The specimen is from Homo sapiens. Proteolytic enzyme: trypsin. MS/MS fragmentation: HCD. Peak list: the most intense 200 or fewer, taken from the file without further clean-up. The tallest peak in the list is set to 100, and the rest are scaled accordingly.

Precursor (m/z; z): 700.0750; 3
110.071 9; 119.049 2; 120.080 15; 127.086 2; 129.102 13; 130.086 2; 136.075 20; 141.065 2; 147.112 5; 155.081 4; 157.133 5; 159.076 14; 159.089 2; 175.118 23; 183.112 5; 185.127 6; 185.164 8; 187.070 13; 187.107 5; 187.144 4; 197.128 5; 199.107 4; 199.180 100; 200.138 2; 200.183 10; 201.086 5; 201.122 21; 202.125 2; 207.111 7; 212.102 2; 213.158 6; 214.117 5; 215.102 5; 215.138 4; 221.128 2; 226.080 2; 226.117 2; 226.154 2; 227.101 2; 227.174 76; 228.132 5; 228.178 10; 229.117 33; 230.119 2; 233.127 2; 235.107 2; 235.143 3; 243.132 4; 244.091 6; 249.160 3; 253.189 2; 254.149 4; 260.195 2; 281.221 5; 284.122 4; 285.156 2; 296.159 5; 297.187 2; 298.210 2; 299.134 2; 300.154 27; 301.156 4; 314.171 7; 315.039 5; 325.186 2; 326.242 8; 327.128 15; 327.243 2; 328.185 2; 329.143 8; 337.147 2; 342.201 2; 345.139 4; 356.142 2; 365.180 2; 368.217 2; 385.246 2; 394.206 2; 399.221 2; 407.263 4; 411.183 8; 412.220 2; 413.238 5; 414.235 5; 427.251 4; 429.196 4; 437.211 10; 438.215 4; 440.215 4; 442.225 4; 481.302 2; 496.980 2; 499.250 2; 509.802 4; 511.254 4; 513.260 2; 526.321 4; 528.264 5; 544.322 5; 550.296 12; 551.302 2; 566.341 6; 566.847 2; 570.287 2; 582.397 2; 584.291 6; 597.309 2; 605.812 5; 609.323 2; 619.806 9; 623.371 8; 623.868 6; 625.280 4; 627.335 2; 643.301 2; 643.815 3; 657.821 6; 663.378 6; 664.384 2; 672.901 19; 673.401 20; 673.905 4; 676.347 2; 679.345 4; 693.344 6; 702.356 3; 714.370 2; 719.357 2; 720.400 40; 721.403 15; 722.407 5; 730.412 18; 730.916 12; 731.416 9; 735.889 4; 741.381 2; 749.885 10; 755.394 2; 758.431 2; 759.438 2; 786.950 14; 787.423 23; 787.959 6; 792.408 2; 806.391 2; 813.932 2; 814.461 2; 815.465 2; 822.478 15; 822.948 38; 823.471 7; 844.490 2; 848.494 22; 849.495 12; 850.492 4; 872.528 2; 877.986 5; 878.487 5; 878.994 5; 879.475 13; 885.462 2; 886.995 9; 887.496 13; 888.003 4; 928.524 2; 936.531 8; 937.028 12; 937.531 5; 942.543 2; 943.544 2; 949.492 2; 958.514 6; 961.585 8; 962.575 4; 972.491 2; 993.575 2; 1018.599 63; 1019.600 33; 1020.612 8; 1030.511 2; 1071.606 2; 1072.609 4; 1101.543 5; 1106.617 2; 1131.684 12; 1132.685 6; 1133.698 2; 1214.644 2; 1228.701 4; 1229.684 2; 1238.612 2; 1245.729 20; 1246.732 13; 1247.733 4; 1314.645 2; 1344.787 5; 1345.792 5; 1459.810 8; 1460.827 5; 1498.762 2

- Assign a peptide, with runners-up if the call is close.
  LLVEALDVNIGIKGLIFDR - 99%

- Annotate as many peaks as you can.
  y1: 175.12
y3: 437.21
y4: 550.30
y5: 663.38
y6: 720.40
y7: 848.49
y8: 961.59
y9: 1018.60
y9^2: 509.80
y10: 1131.68
y10^2: 566.34
y11: 1245.73
y11^2: 623.37
y12: 1344.79
y12^2: 672.90
y13: 1459.81
y13^2: 730.41
y14^2: 786.95
y15^2: 822.48
y16^2: 887.00
y17^2: 936.53
b2: 227.17
b3: 326.24
b5: 526.32
y11-NH3: 1228.70
y16-H2O^2: 877.99
a2: 199.18
AL-CO internal: 157.13
AL internal: 185.13
LV-CO internal: 185.16
DV-CO internal: 187.11
NI-CO internal: 200.14
EA internal: 201.09
VE-CO internal: 201.12
LV internal: 213.16
VN internal: 214.12
DV internal: 215.10
NI internal: 228.13
VE internal: 229.12
NIG internal: 285.16
EAL-H2O internal: 296.16
VEA internal: 300.15
EAL internal: 314.17
LDV internal: 328.19
DVN internal: 329.14
LVE internal: 342.20
ALDV internal: 399.22
LVEA internal: 413.24
EALD internal: 429.20
LDVN internal: 442.23
imm. F: 120.08
a2 isotope: 200.18
VE-CO internal isotope: 202.13
b2 isotope: 228.18
VE internal isotope: 230.12
VEA internal isotope: 301.16
b3 isotope: 327.24
y3 isotope: 438.22
y4 isotope: 551.30
y10^2 isotope: 566.85
y11^2 isotope: 623.87
y5 isotope: 664.38
y12^2 isotope: 673.40
y12^2 2nd isotope: 673.91
y6 isotope: 721.40
y6 2nd isotope: 722.41
y13^2 isotope: 730.92
y13^2 2nd isotope: 731.42
y7 isotope: 849.50
y7 2nd isotope: 850.49
y16-H2O^2 isotope: 878.49
y16-H2O^2 2nd isotope: 878.99
y16^2 isotope: 887.50
y16^2 2nd isotope: 888.00
y17^2 isotope: 937.03
y17^2 2nd isotope: 937.53
y9 isotope: 1019.60
y9 2nd isotope: 1020.61
y10 isotope: 1132.69
y10 2nd isotope: 1133.70
y11 isotope: 1246.73
y11 2nd isotope: 1247.73
y12 isotope: 1345.79

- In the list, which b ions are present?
  b2, b3 and b5.

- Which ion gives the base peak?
  The identity of the m/z 199.180 peak is a2: the first 2 residues (LL), charge 1+, minus CO.

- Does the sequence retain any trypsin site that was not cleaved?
  Total missed: 1 (after K13).

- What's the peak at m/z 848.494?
  m/z 848.494 is assigned as y7, that is, the last 7 residues (KGLIFDR), charge 1+.